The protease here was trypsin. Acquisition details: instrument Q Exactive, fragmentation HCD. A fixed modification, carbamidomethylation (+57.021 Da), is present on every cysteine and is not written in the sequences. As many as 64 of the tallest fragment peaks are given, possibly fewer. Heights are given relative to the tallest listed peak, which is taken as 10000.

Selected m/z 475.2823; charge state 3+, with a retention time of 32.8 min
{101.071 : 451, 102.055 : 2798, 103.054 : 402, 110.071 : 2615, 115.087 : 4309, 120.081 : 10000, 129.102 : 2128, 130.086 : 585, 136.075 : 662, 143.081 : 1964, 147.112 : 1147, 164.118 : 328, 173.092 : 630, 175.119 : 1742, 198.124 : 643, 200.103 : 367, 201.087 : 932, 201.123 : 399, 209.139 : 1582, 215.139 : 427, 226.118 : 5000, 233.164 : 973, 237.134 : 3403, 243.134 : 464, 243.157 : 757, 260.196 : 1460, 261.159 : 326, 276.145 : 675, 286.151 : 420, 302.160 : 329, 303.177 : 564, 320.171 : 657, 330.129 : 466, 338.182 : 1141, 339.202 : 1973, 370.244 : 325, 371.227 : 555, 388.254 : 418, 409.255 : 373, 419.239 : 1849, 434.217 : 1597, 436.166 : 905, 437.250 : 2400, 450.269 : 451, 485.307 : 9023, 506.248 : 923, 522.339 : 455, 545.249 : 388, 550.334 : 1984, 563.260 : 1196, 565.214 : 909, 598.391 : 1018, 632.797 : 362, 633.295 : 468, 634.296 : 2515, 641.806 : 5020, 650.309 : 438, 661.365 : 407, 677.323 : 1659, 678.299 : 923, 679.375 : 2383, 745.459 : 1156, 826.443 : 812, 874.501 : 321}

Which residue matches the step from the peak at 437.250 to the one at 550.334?
The spacing comes out at 113.084. That corresponds to leucine or isoleucine (L/I), residue mass 113.084.

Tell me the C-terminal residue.
K, lysine.

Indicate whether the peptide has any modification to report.
No modification to report.

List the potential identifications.
HVTVLEFLPQLK (confidence 99%)

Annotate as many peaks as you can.
* 147.112 = y1
* 260.196 = y2
* 388.254 = y3
* 485.307 = y4
* 243.157 = y4^2
* 598.391 = y5
* 745.459 = y6
* 874.501 = y7
* 237.134 = b2
* 338.182 = b3
* 437.250 = b4
* 550.334 = b5
* 679.375 = b6
* 826.443 = b7
* 129.102 = y1-18
* 130.086 = y1-17
* 370.244 = y3-18
* 371.227 = y3-17
* 320.171 = b3-18
* 419.239 = b4-18
* 661.365 = b6-18
* 209.139 = a2
* 409.255 = a4
* 522.339 = a5
* 198.124 = int PQ-28
* 201.123 = int VT
* 215.139 = int LE-28
* 226.118 = int PQ
* 233.164 = int FL-28
* 243.134 = int LE
* 261.159 = int FL
* 339.202 = int LPQ
* 101.071 = Imm-Q
* 102.055 = Imm-E
* 110.071 = Imm-H
* 120.081 = Imm-F